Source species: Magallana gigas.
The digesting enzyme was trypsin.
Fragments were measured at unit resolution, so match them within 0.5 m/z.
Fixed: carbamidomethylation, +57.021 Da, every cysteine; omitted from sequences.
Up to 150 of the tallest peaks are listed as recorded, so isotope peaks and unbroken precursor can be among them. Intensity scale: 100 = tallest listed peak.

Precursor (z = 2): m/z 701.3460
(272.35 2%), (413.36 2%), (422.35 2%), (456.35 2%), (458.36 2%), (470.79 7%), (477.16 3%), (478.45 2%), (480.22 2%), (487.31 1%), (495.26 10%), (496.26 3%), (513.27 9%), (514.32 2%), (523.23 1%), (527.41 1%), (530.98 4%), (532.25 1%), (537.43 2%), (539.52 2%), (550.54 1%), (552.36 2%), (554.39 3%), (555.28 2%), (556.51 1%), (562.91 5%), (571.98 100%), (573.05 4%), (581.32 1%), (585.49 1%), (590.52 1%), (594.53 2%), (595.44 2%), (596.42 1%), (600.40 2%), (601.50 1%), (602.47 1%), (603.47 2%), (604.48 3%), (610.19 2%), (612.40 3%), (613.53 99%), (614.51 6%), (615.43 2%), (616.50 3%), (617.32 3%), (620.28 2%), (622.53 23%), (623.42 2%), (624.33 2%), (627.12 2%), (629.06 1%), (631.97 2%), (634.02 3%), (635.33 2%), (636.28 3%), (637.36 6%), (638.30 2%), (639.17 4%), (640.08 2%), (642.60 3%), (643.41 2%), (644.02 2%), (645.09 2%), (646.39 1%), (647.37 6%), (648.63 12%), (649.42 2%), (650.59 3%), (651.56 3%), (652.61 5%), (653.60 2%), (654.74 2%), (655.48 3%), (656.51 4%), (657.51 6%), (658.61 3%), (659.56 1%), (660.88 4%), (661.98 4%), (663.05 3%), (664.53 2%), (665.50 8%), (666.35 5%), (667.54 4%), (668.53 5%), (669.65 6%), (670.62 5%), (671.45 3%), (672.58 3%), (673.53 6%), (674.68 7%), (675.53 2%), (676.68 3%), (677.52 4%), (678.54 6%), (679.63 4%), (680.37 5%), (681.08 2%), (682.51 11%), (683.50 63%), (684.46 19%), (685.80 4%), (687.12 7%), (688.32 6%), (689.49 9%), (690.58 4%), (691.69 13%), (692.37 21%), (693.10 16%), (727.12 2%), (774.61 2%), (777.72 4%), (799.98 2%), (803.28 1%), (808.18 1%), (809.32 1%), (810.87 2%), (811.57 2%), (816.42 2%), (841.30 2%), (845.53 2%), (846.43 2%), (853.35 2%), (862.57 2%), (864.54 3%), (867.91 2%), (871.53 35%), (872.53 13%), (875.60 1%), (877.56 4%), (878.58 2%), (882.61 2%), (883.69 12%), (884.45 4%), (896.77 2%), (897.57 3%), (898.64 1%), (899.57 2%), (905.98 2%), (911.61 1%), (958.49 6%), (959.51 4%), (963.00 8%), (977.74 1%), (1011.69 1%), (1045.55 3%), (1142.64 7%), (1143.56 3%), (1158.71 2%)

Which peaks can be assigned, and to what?
* 513.27 = b(6)-H2O
* 514.32 = b(6)-H2O 13C
* 571.98 = y(12)++
* 613.53 = y(13)-H2O++
* 622.53 = y(13)++
* 692.37 = precursor-H2O++
* 871.53 = y(9)
* 872.53 = y(9) 13C
* 958.49 = y(10)
* 959.51 = y(10) 13C
* 1045.55 = y(11)
* 1142.64 = y(12)
* 1143.56 = y(12) 13C

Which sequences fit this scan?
{"ASTPSSPPSSTASPK": "confident"}

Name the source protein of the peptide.
EH domain-binding protein 1 (CGI_10015785, K1PUY9), residues 266 to 280.